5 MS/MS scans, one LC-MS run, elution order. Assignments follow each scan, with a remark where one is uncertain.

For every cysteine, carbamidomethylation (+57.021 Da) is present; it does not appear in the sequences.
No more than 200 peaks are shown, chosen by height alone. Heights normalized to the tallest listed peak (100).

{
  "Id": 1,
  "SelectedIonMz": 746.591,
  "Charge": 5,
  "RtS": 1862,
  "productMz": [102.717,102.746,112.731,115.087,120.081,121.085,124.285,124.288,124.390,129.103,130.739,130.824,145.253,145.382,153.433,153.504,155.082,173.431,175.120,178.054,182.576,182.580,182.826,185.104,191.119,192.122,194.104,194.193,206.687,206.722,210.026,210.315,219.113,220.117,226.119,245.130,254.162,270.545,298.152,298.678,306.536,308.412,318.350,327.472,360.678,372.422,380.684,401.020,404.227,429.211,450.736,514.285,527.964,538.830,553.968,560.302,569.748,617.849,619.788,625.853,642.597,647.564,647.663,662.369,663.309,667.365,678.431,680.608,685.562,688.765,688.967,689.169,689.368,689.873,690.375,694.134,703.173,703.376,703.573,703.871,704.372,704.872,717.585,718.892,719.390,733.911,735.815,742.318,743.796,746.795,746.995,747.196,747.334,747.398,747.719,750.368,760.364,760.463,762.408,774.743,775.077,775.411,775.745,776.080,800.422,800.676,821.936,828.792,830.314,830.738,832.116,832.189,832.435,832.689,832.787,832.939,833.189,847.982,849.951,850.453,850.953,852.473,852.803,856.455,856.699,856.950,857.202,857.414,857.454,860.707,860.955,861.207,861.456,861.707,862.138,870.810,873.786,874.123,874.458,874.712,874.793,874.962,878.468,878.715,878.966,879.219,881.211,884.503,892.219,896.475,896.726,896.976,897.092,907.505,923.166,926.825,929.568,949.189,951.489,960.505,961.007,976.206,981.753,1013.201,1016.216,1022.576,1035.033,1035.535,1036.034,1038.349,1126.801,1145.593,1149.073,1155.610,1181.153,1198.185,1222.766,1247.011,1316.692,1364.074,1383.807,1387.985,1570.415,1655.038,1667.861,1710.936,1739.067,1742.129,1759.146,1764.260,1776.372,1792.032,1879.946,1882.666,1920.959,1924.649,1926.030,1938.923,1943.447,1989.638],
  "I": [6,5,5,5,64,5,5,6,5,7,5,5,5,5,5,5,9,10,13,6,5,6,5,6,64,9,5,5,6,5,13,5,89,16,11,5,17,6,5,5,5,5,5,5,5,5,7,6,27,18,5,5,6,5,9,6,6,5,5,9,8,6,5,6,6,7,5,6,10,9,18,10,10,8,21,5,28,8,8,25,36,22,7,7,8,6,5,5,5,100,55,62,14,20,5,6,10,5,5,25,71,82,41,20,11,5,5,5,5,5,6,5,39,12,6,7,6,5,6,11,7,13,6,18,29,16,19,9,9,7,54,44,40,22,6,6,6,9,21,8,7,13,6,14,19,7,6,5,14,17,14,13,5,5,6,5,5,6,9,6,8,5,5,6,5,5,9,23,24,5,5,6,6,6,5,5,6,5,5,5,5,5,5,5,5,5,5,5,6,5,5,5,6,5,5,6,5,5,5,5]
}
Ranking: {"FAAPGAPGRQRPAEPRPAPPQRPPTQAAPPSGDQTR isolated at M+1": "high"}
Modifications: none; Chemical formula: C161H255N55O48; Calculated mass: 3726.9204 Da; Explained intensity: 33%; Protein match: MmpL3 protein (MAV_4968, A0A0H2ZYQ2); Organism: Mycobacterium avium; Precursor neutral mass: 3727.919 Da (M+1 peak)
Assignments:
m/z 219.113: b2
m/z 775.411: y22+++ iso2
m/z 775.077: y22+++ iso1
m/z 191.119: a2
m/z 120.081: F immonium
m/z 775.745: y22+++ iso3
m/z 704.372: b14++ iso1
m/z 404.227: y3
m/z 703.871: b14++
m/z 774.743: y22+++
m/z 1036.034: y20++ iso2
m/z 1035.535: y20++ iso1
m/z 704.872: b14++ iso2
m/z 874.458: y25+++ iso2
m/z 878.966: b17++
m/z 429.211: y8++
m/z 220.117: b2 iso1
m/z 175.120: y1
m/z 226.119: internal APG
m/z 760.364: y7
m/z 857.414: y8
m/z 874.123: y25+++ iso1
m/z 192.122: a2 iso1
m/z 1035.033: y20++
m/z 553.968: b16+++
m/z 380.684: y7++
m/z 874.793: y25+++ iso3
m/z 873.786: y25+++
m/z 663.309: y6
m/z 121.085: F immonium iso1
m/z 821.936: b16-NH3++
m/z 194.104: y3-NH3++

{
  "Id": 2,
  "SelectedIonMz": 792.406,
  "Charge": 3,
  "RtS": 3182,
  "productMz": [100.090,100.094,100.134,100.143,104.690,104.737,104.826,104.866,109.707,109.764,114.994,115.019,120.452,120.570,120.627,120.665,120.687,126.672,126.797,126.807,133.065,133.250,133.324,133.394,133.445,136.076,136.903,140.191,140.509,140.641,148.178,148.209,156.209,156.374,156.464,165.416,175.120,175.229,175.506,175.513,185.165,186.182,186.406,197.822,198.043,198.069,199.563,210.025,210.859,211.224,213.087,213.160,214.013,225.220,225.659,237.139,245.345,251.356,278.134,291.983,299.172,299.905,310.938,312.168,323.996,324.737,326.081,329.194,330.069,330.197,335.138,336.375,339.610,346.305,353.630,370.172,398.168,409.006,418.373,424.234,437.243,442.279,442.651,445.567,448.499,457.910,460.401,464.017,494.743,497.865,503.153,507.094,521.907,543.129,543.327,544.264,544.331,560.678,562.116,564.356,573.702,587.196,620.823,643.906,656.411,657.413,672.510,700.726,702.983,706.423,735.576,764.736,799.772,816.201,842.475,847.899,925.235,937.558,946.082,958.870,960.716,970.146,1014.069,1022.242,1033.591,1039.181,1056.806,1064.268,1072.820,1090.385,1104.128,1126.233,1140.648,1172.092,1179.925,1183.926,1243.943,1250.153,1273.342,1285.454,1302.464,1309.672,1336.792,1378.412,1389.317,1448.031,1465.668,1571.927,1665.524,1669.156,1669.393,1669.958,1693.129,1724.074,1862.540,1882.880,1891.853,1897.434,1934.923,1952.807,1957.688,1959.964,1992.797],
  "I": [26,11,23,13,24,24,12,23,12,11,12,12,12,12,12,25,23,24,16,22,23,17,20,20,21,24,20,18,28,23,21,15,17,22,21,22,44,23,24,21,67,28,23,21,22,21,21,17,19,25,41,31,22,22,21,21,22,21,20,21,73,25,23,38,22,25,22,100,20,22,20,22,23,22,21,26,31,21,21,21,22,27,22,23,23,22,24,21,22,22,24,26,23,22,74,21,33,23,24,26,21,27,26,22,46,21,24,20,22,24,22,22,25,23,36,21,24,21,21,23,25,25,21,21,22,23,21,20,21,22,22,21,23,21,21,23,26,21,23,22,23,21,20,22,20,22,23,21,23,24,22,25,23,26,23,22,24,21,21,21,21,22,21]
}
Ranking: {"VLNADRTYTTPDGQGELTLPGR isolated at M+1": "high"}
Modifications: none; Chemical formula: C101H164N30O36; Calculated mass: 2373.1925 Da; Explained intensity: 15%; Precursor neutral mass: 2374.196 Da (M+1 peak)
Assignments:
m/z 329.194: y3
m/z 543.327: y5
m/z 185.165: a2
m/z 656.411: y6
m/z 175.120: y1
m/z 312.168: y3-NH3
m/z 842.475: y8
m/z 544.331: y5 iso1
m/z 213.160: b2
m/z 442.279: y4
m/z 136.076: Y immonium
m/z 1959.964: y18-NH3
m/z 330.197: y3 iso1
m/z 657.413: y6 iso1

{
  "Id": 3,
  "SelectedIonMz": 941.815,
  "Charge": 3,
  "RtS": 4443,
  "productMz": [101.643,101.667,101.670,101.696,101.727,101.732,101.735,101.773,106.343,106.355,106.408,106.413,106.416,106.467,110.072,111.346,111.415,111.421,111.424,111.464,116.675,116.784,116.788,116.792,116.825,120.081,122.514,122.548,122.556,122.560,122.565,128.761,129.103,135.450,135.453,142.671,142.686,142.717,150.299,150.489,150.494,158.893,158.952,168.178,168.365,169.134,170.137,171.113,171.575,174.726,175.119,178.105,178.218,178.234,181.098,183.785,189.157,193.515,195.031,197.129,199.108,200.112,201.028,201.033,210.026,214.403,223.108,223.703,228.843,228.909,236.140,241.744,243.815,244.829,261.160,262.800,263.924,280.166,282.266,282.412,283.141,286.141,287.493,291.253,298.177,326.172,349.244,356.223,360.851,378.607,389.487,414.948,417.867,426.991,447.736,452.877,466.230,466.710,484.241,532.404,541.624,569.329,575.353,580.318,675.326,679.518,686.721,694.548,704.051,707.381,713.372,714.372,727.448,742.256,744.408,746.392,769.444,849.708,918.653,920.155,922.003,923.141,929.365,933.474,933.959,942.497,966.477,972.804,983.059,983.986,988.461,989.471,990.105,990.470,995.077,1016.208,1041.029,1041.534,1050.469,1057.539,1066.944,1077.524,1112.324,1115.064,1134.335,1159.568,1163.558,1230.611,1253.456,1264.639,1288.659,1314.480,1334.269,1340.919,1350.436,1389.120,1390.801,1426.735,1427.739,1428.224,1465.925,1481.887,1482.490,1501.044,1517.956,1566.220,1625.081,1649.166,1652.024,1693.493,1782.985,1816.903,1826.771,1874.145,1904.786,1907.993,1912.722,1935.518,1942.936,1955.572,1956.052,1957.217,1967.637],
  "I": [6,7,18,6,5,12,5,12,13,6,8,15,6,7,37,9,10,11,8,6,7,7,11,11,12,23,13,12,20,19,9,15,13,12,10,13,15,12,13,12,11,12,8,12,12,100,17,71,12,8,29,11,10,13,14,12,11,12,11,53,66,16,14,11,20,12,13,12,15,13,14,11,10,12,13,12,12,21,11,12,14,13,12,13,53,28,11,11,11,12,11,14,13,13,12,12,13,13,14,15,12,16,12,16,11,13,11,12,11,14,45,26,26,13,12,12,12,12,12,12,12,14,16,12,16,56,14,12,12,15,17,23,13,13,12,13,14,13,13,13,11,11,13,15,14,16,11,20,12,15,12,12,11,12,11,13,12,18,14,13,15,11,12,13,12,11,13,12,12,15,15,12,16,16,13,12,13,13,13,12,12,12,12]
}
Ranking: {"TPVEGLFLTGSGTHPVAGISGMPGQNAAR isolated at M+1": "low"}
Precursor neutral mass: 2822.423 Da (M+1 peak)
Assignments:
m/z 171.113: a2
m/z 199.108: b2
m/z 298.177: b3
m/z 713.372: y7
m/z 110.072: H immonium
m/z 175.119: y1
m/z 326.172: internal PVE
m/z 714.372: y7 iso1
m/z 989.471: y10 iso1
m/z 120.081: F immonium
m/z 280.166: b3-H2O
m/z 988.461: y10
m/z 200.112: b2 iso1
m/z 283.141: internal PGQ
m/z 484.241: b5
m/z 181.098: b2-H2O
m/z 286.141: internal VEG
m/z 466.230: b5-H2O
m/z 990.470: y10 iso2

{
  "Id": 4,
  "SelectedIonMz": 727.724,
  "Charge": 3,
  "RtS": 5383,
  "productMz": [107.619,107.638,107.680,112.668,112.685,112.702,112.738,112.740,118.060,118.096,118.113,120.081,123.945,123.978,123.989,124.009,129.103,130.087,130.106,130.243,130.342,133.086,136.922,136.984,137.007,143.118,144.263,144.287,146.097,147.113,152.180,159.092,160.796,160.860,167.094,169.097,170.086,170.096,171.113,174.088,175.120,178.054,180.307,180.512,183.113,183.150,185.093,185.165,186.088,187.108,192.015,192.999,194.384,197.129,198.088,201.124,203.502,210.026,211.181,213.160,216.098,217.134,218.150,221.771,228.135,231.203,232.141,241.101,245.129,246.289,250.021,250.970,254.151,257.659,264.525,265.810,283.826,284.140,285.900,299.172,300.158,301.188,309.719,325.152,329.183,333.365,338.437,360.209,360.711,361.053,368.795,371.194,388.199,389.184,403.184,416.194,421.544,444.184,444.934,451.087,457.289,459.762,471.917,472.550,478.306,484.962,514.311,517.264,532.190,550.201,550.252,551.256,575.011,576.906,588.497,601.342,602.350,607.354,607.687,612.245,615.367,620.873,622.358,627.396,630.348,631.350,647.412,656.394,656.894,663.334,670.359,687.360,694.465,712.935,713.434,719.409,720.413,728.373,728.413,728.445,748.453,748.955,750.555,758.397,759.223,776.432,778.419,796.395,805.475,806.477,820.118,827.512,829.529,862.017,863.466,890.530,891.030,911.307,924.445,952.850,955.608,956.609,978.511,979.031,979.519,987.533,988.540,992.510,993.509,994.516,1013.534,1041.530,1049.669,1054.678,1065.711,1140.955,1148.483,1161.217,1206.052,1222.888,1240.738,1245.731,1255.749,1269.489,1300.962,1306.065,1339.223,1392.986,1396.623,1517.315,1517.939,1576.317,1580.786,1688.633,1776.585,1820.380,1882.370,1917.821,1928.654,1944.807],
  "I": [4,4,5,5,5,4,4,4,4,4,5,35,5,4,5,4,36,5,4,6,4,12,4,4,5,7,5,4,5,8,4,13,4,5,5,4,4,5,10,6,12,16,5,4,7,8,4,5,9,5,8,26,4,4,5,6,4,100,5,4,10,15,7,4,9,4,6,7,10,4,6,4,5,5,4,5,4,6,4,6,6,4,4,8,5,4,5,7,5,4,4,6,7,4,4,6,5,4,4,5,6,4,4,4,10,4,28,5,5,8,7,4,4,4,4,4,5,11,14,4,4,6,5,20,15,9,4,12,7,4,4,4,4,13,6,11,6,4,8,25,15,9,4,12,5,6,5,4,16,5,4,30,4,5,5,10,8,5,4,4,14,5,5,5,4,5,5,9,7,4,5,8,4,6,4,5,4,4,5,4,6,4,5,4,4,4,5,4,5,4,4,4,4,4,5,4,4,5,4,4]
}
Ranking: {"KVSSDLFSQIVNSGPGSFLAK": "high"}
Modifications: none; Chemical formula: C98H157N25O31; Calculated mass: 2180.1477 Da; Explained intensity: 15%; Precursor neutral mass: 2180.150 Da; Termini: one end was not made by the enzyme
Assignments:
m/z 129.103: y1-H2O
m/z 120.081: F immonium
m/z 630.348: b6
m/z 719.409: y7
m/z 478.306: y4
m/z 631.350: b6 iso1
m/z 992.510: b9
m/z 147.113: y1
m/z 360.209: y7++
m/z 218.150: y2
m/z 993.509: b9 iso1
m/z 776.432: y8
m/z 201.124: y2-NH3
m/z 720.413: y7 iso1
m/z 130.087: y1-NH3
m/z 863.466: y9
m/z 517.264: b5
m/z 602.350: a6
m/z 622.358: y6
m/z 360.711: y7++ iso1
m/z 994.516: b9 iso2
m/z 130.106: y1-H2O iso1

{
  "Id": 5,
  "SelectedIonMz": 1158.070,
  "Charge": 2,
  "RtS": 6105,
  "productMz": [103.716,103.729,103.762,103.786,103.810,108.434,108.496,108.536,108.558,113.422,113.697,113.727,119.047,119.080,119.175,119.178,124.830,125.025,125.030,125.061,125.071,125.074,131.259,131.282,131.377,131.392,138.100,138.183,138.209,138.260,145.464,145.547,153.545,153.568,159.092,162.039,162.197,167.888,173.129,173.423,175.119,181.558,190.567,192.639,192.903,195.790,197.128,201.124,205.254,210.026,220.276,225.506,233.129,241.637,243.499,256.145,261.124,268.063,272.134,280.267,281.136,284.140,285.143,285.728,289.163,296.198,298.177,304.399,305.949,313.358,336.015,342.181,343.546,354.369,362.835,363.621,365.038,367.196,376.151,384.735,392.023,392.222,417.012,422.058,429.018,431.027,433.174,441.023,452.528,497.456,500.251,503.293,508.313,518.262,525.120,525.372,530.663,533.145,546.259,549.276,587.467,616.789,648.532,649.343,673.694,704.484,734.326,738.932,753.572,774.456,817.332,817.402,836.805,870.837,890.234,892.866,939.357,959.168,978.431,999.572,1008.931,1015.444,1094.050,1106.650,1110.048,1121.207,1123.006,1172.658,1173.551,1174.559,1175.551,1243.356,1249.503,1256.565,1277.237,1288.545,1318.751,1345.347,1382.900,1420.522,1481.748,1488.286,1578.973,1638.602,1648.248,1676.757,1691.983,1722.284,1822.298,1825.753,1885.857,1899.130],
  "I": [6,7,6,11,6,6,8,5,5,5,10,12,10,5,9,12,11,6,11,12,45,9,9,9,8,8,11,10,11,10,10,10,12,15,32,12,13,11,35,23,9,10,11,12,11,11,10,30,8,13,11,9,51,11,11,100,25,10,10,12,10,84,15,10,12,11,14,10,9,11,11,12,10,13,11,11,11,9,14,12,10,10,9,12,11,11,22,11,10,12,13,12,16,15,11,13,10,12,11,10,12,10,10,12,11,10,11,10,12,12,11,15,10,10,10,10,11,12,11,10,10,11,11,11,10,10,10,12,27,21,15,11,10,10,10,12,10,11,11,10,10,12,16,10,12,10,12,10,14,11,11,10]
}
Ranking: {"SLIPWPYN[Deamidated]GIPVCPGCTLGGR": "low"}
Precursor neutral mass: 2314.125 Da
Assignments:
m/z 173.129: a2
m/z 159.092: W immonium
m/z 201.124: b2
m/z 1173.551: y11
m/z 1174.559: y11 iso1
m/z 817.402: y8
m/z 289.163: y3
m/z 503.293: y5
m/z 296.198: b3-H2O
m/z 272.134: y3-NH3
m/z 175.119: y1

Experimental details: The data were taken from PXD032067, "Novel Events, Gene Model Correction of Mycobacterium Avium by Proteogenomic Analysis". In terms of species, the sample is from Mycobacterium avium 104. Conditions of this sample: strain: 104 (cyan fluorescent protein plasmid); material: cells (cell pellet lysate); medium: 7H9 with albumin dextrose catalase, glycerol, Tween80, kanamycin; time: mid-log phase. The peptides come from proteins digested with trypsin. Data acquired on Orbitrap Fusion.